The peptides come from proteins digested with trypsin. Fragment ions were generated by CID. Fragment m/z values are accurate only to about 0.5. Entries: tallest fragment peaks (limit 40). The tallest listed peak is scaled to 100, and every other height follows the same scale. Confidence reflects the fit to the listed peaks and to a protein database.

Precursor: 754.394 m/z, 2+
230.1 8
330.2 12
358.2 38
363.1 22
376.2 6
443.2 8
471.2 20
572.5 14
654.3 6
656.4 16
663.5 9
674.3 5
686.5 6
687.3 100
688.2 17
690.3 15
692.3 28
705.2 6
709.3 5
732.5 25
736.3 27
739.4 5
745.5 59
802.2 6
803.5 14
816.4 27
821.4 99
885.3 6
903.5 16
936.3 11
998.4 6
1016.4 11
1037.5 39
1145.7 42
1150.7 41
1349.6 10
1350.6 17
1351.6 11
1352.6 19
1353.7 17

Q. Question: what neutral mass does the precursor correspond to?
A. From (m/z − 1.00728) × 2 we get 1506.773 Da.

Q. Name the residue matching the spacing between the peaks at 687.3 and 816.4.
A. Taking the difference yields 129.1, in agreement with glutamate (E), residue mass 129.0.

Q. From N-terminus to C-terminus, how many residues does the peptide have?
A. 11 residues in total.

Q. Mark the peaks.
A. b4 at 687.3, y7 at 821.4, precursor-H2O^2 at 745.5, b8 at 1145.7, y10 at 1150.7, y9 at 1037.5, b1 at 358.2, y6 at 692.3, b5 at 816.4, y3 at 363.1, b2 at 471.2, b4 iso1 at 688.2, b6 at 903.5, b3 at 572.5, y7-H2O at 803.5, a1 at 330.2, y8 at 936.3, b7 at 1016.4, a2 at 443.2, b6-H2O at 885.3, b7-H2O at 998.4, y6-H2O at 674.3

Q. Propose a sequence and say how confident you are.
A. (+229.16)-QITDESLESTR
Reliability: confident, 99%
Alternatives: nothing close

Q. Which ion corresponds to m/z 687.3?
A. The peak at m/z 687.3 is assigned to b4, which represents the first 4 residues (QITD), charge 1+.

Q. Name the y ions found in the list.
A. y3, y6, y7, y8, y9 and y10.

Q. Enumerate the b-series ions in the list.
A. b1, b2, b3, b4, b5, b6, b7 and b8.